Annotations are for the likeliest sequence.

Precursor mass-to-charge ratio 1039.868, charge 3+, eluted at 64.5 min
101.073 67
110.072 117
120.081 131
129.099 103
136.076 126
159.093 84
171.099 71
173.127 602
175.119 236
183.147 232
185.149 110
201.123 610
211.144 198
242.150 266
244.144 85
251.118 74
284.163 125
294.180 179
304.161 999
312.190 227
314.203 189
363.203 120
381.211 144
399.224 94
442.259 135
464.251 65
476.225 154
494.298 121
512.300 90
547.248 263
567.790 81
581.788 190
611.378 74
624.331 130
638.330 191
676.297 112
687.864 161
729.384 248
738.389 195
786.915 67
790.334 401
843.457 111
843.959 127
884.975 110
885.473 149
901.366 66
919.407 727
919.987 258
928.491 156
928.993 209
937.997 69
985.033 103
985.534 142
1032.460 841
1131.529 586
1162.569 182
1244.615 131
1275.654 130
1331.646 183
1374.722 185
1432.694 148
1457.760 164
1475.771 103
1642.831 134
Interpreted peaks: 304.161 -> y2, 1032.460 -> y9, 201.123 -> b2, 173.127 -> a2, 1131.529 -> y10, 790.334 -> y7, 242.150 -> int. LQ, 547.248 -> y5, 729.384 -> b13-H2O^2+, 175.119 -> y1, 312.190 -> int. TPL, 928.993 -> b17-H2O^2+ M+1, 211.144 -> int. PL, 738.389 -> b13^2+, 638.330 -> b11^2+, 581.788 -> b10^2+, 1374.722 -> b12, 1331.646 -> y12, 1162.569 -> b10, 294.180 -> int. TPL-H2O, 1457.760 -> b13-H2O, 687.864 -> b12^2+, 928.491 -> b17-H2O^2+, 885.473 -> b16-NH3^2+, 1432.694 -> y13, 985.534 -> b18-NH3^2+, 1642.831 -> y15, 1244.615 -> y11, 1275.654 -> b11, 843.959 -> b15^2+ M+1, 110.072 -> immonium H, 676.297 -> y6, 843.457 -> b15^2+, 884.975 -> b16-H2O^2+, 985.033 -> b18-H2O^2+, 1475.771 -> b13, 399.224 -> int. PLTS, 611.378 -> int. PLTSLV, 786.915 -> b14^2+, 901.366 -> y8-H2O
Proposed peptide: SILQMSLDHHIVTPLTSLVIENEAGDER (prob. 0.99)
Mods: none
Backbone bonds with an ion: 16 of 27
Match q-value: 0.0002
Protein match: Inter-alpha-trypsin inhibitor heavy chain H2 (ITIH2, P19823)
Neutral mass: 3116.582 Da

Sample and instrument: Species listed for the study: Homo sapiens and Mycobacterium tuberculosis H37Rv. Proof-of-concept study testing whether pulmonary tuberculosis can be diagnosed from exhaled breath condensate (EBC) by detecting Mycobacterium tuberculosis lipids, lipoarabinomannan and proteins. Label-free proteomics compared individual EBCs from smear-positive adult TB patients and culture- or smear-positive children with healthy adults, healthy children and adults with bacterial pneumonia, and followed some children during anti-TB treatment. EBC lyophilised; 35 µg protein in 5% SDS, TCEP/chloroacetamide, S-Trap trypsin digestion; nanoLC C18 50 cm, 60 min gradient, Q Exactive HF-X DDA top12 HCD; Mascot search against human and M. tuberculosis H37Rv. Sample details: material: exhaled breath condensate; extract: total protein, trypsin digest. Digestion enzyme: trypsin. Run on Q Exactive HF-X.